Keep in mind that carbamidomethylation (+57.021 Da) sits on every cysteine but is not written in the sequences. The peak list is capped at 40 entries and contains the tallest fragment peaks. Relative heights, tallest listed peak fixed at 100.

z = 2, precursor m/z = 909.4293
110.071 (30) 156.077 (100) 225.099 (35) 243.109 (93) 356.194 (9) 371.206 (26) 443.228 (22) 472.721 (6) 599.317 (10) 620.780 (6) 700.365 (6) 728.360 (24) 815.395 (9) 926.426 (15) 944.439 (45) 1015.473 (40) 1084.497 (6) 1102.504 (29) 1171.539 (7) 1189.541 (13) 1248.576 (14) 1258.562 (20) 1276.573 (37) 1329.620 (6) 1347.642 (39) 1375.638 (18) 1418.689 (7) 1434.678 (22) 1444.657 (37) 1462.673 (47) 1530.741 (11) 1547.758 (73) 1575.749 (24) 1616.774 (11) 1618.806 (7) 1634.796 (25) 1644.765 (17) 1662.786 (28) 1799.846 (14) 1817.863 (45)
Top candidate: RVDVEESEASSSVSISH
Est. probability: 99%
Modified residues: none; Calculated monoisotopic mass: 1816.8439 Da; Protein match: Lamin-B1 (LMNB1, P20700); Protein's organism: Homo sapiens; Precursor neutral mass: 1816.844 Da; Peptide ends: one end was not made by the enzyme
Peak labels:
| m/z | ion |
|---|---|
| 156.077 | y1 |
| 243.109 | y2 |
| 356.194 | y3 |
| 443.228 | y4 |
| 371.206 | b3 |
| 599.317 | b5 |
| 728.360 | b6 |
| 815.395 | b7 |
| 944.439 | b8 |
| 472.721 | b8++ |
| 1015.473 | b9 |
| 1102.504 | b10 |
| 1189.541 | b11 |
| 1276.573 | b12 |
| 1375.638 | b13 |
| 1462.673 | b14 |
| 1575.749 | b15 |
| 1662.786 | b16 |
| 225.099 | y2-H2O |
| 926.426 | b8-H2O |
| 1084.497 | b10-H2O |
| 1258.562 | b12-H2O |
| 1444.657 | b14-H2O |
| 1644.765 | b16-H2O |
| 700.365 | a6 |
| 1248.576 | a12 |
| 1347.642 | a13 |
| 1434.678 | a14 |
| 1547.758 | a15 |
| 1634.796 | a16 |
| 1817.863 | prec |
| 110.071 | immonium H |

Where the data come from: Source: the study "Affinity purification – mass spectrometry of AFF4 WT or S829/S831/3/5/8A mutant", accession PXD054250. The sample was obtained from Homo sapiens. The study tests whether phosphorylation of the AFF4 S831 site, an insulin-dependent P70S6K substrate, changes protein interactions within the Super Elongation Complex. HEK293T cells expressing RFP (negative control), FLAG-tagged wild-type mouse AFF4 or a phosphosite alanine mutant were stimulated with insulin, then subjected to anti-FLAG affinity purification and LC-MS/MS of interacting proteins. Experimental condition: strain: HEK293T; material: cells; treatment: insulin; dose: 100 nM; time: 30 min; extract: anti-FLAG immunoprecipitation. The peptides result from digestion with trypsin. Acquisition was done on Orbitrap Fusion Lumos. Note that fragments of known charge are reported as if singly charged.